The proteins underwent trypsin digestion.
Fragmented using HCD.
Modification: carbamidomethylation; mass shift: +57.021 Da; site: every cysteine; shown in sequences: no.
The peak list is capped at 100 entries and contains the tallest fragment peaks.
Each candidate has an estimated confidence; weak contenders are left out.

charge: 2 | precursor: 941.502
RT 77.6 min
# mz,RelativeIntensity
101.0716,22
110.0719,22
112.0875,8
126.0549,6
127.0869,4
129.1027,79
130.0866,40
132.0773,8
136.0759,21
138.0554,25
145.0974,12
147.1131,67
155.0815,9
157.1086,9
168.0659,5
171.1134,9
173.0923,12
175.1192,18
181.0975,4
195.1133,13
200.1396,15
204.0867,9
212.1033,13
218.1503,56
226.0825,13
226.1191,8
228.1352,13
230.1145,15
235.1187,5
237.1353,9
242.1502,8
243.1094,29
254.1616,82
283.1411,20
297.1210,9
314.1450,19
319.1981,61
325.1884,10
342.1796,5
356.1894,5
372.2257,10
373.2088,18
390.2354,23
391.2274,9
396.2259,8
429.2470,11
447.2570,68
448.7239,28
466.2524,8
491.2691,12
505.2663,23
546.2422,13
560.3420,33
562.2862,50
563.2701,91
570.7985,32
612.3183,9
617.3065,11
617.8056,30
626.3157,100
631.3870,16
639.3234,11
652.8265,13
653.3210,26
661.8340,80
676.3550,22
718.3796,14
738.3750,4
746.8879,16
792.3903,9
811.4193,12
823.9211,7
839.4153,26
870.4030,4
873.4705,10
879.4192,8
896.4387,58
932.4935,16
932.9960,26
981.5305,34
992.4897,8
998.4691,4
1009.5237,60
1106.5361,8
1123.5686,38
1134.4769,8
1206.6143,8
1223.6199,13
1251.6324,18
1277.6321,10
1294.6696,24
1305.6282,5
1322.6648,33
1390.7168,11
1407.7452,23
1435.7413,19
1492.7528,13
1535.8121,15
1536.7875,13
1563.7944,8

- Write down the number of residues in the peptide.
  Number of residues: 18.

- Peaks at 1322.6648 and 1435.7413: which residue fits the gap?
  That is a gap of 113.0765, so it matches leucine or isoleucine (L/I) (residue mass 113.0841).

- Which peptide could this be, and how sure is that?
  RPHGDIYGINQALGATAK 0.99

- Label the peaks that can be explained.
  147.11 (y1), 218.15 (y2), 319.20 (y3), 390.24 (y4), 447.26 (y5), 560.34 (y6), 254.16 (b2), 563.27 (b5), 676.36 (b6), 839.42 (b7), 896.44 (b8), 1009.52 (b9), 505.27 (b9^2), 1123.57 (b10), 562.29 (b10^2), 1251.63 (b11), 626.32 (b11^2), 1322.66 (b12), 661.83 (b12^2), 1435.74 (b13), 718.38 (b13^2), 746.89 (b14^2), 1563.79 (b15), 129.10 (y1-H2O), 130.09 (y1-NH3), 200.14 (y2-H2O), 372.23 (y4-H2O), 429.25 (y5-H2O), 237.14 (b2-NH3), 373.21 (b3-H2O), 546.24 (b5-NH3), 879.42 (b8-NH3), 992.49 (b9-NH3), 1106.54 (b10-NH3), 617.31 (b11-H2O^2), 617.81 (b11-NH3^2), 1305.63 (b12-NH3), 652.83 (b12-H2O^2), 653.32 (b12-NH3^2), 738.38 (b14-NH3^2), 823.92 (b16-H2O^2), 811.42 (a7), 981.53 (a9), 1294.67 (a12), 1407.75 (a13), 1535.81 (a15), 932.49 (prec-H2O^2), 933.00 (prec-NH3^2), 145.10 (AT-CO internal), 155.08 (AT-H2O internal), 171.11 (GI internal), 173.09 (AT internal), 212.10 (GAT-H2O internal), 228.14 (IN internal), 230.11 (GAT internal), 235.12 (PH internal), 242.15 (ALG internal), 243.11 (NQ internal), 314.15 (NQA internal), 101.07 (imm(Q)), 110.07 (imm(H)), 112.09 (imm(R-NH3)), 136.08 (imm(Y))

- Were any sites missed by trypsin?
  Zero missed sites.